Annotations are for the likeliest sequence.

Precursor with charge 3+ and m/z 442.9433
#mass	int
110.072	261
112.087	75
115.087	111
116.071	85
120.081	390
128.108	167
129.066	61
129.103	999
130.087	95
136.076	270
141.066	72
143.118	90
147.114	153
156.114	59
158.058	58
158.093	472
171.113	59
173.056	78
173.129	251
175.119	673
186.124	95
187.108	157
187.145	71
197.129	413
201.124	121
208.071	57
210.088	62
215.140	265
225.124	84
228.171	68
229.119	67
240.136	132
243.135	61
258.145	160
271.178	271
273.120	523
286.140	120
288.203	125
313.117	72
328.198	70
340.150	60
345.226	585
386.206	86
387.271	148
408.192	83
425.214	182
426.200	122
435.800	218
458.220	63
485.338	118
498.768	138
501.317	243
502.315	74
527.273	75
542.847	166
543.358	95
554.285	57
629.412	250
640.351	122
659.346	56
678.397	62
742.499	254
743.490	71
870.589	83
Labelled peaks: y1 = 175.12 | y2 = 288.20 | y3 = 387.27 | y4 = 501.32 | y5 = 629.41 | y6 = 742.50 | y7 = 870.59 | y7(2+) = 435.80 | y8(2+) = 485.34 | y9(2+) = 542.85 | b2 = 243.14 | y1-NH3 = 158.09 | y2-NH3 = 271.18 | b2-H2O = 225.12 | b3-H2O = 340.15 | a2 = 215.14 | imm(R-NH3) = 112.09
Sequence: ELDVKIKNVIR
ID confidence: firm, 99%
Modified residues: none
Chemical formula: C59H107N17O17
Monoisotopic mass: 1325.8031 Da
Mass error: +3.8 ppm
Intensity explained: 33%
Protein: Laminin subunit alpha-3 (LAMA3, Q16787)
Residues: 1932-1942
Protein's organism: Homo sapiens
Observed mass: 1325.808 Da
Order not fixed by the main ion series: E1-L2

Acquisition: This one is from Homo sapiens. Sample details: material: integrin adhesion complexes from keratinocytes; time: 72 h culture; extract: DTBP-crosslinked integrin adhesion complex isolation, in-gel trypsin digestion. Digestion: trypsin. The instrument in this experiment was Q Exactive HF.